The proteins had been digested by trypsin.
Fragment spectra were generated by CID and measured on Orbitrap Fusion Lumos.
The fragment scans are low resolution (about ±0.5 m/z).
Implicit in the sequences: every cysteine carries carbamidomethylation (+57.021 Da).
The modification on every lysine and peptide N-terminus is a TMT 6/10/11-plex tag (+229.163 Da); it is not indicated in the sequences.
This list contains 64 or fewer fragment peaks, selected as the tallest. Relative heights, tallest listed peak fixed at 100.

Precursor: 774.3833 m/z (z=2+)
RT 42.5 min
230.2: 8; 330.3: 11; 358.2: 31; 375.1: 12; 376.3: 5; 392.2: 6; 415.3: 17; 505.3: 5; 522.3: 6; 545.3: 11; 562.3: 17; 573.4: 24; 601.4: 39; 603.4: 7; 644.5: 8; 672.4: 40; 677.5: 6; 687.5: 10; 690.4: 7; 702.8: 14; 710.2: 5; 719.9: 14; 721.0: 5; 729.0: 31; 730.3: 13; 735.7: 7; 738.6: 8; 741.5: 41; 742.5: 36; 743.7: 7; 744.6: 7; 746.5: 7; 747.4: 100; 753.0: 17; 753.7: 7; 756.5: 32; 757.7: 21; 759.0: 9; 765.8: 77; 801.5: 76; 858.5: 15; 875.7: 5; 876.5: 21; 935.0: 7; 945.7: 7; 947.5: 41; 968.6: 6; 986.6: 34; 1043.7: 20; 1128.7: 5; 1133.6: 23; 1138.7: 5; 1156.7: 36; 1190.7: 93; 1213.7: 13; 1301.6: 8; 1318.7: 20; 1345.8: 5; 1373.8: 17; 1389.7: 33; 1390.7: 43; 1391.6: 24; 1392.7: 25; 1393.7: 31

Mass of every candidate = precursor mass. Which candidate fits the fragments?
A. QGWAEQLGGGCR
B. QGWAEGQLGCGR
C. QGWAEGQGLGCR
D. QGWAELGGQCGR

QGWAEGQGLGCR, candidate C.

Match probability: 0.99
Interpreted peaks:
a(1): 330.3
b(1): 358.2
y(3)-NH3: 375.1
y(3): 392.2
b(2): 415.3
y(4): 505.3
y(5)-NH3: 545.3
y(5): 562.3
a(3): 573.4
b(3): 601.4
a(4): 644.5
b(4): 672.4
y(6): 690.4
y(7)-NH3: 730.3
y(7): 747.4
prec-H2O++: 765.8
b(5): 801.5
b(6): 858.5
y(8): 876.5
y(9): 947.5
b(7)-H2O: 968.6
b(7): 986.6
b(8): 1043.7
a(9): 1128.7
y(10): 1133.6
b(9)-H2O: 1138.7
b(9): 1156.7
y(11): 1190.7
b(10): 1213.7
a(11): 1345.8
b(11): 1373.8